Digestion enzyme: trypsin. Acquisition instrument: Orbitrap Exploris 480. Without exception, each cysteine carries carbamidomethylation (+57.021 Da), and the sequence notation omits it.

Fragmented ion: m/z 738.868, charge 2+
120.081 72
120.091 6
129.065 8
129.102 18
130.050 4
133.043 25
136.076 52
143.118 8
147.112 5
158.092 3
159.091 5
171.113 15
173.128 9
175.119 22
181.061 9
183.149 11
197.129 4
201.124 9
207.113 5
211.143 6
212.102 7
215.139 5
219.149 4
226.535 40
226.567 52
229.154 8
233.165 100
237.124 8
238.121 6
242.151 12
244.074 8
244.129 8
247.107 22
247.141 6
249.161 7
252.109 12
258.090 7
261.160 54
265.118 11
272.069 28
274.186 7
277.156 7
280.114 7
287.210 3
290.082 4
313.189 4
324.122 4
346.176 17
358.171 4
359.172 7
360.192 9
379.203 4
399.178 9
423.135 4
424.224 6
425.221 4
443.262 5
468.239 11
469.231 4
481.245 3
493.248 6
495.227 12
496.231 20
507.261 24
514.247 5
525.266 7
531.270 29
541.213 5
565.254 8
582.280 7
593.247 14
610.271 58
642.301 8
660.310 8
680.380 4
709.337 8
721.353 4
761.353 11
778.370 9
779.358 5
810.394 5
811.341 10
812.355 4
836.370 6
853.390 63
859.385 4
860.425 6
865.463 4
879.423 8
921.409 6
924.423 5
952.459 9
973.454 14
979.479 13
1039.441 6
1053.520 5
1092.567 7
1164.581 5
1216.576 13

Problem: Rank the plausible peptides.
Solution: FIYTVPNFHNPAG (99%)

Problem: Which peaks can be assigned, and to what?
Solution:
244.129 y3
358.171 y4
495.227 y5
642.301 y6
853.390 y8
952.459 y9
1053.520 y10
1216.576 y11
261.160 b2
424.224 b3
525.266 b4
129.065 y2-18
836.370 y8-17
507.261 b4-18
233.165 a2
359.172 internal PNF
399.178 internal NFH
496.231 internal PNFH
610.271 internal PNFHN
120.081 immonium F
136.076 immonium Y

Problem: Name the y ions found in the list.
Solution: y3, y4, y5, y6, y8, y9, y10 and y11.

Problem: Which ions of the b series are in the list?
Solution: b2, b3 and b4.